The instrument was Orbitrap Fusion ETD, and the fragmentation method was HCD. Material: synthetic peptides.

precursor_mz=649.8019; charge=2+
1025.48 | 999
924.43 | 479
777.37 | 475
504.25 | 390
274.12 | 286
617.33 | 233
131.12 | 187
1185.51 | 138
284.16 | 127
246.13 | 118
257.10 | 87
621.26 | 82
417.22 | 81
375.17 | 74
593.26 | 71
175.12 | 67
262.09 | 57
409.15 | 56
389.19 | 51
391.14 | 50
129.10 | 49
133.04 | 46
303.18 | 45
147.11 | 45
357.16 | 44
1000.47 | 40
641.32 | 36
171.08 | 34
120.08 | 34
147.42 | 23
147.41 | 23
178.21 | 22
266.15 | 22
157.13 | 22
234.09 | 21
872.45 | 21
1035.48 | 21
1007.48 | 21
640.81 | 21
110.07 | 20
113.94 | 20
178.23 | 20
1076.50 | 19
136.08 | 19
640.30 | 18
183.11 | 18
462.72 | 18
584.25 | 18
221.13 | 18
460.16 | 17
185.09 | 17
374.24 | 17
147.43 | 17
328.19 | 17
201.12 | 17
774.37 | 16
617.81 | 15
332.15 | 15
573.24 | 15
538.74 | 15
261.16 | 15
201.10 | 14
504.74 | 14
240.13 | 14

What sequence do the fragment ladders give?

The 2+ precursor ion, m/z 649.8019, has neutral mass 1297.589 Da.

y series (read from the C-terminus; start 19.018, water plus a proton):
y1 175.12: +156.10 = R
y2 303.18: +128.06 = Q
y3 417.22: +114.04 = N
y4 504.25: +87.03 = S
y5 617.33: +113.08 = L/I
y6 777.37: +160.04 = C(+57.02)
y7 924.43: +147.06 = F
y8 1025.48: +101.05 = T
y9 1185.51: +160.03 = C(+57.02)
Delta mass, final y ion to intact peptide (MH+): 113.09 = L/I

b series, reading in from the N-terminus, initial value a proton (1.007):
b2 274.12: +273.11 = a gap consistent with C(+57.02) + L/I, or S + W
b3 375.17: +101.05 = T

The peptide that matches is IC[+57.0215]TFC[+57.0215]LSNQR, with a calculated mass of 1297.591 Da. Note that the steps do not separate L from I.

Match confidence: 99%
Fragment assignments:
- imm(F), 120.08
- imm(C(cam)), 133.04
- y1, 175.12
- int. LS-18, 183.11
- int. LS, 201.12
- int. C[+57.0215]T-28, 234.09
- a2, 246.13
- int. C[+57.0215]T, 262.09
- b2, 274.12
- y2, 303.18
- b3-18, 357.16
- b3, 375.17
- y6^2, 389.19
- int. C[+57.0215]TF-18, 391.14
- int. C[+57.0215]TF, 409.15
- y3, 417.22
- y7^2, 462.72
- y4, 504.25
- y9-18^2, 584.25
- y9^2, 593.26
- y5, 617.33
- y6, 777.37
- y7, 924.43
- y8-18, 1007.48
- y8, 1025.48
- y9, 1185.51